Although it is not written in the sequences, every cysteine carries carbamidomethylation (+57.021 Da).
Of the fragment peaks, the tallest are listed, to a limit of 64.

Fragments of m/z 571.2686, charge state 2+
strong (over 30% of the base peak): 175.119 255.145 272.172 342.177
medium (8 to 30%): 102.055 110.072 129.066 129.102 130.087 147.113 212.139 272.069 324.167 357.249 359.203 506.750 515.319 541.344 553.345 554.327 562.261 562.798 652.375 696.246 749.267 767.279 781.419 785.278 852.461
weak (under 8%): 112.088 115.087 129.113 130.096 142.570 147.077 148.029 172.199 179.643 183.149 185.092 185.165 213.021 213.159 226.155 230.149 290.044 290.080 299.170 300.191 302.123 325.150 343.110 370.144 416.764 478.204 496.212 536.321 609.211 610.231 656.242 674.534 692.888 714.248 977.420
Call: ECAEHSAPIK 0.99
Molecular formula: C47H76N14O17S
Theoretical neutral mass: 1140.5234 Da
Precursor mass error: -0.6 ppm
Matched intensity: 32%
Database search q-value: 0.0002
Protein's organism: Mus musculus
Annotation: y1 147.113, y3 357.249, y5 515.319, y6 652.375, y7 781.419, y8 852.461, y9²⁺ 506.750, b2 290.080, b6 714.248, y1-H2O 129.102, y1-NH3 130.087, b2-H2O 272.069, b3-H2O 343.110, b5-H2O 609.211, b6-H2O 696.246, b7-H2O 767.279, b9-H2O 977.420, a1 102.055, p-H2O²⁺ 562.261, immonium H 110.072

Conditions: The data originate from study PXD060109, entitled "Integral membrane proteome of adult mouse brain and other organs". The material is from Mus musculus. Recorded for this sample: genotype: wild type; material: kidney; extract: integral membrane fraction (carbonate-extracted); time: adult. The peptides result from digestion with trypsin.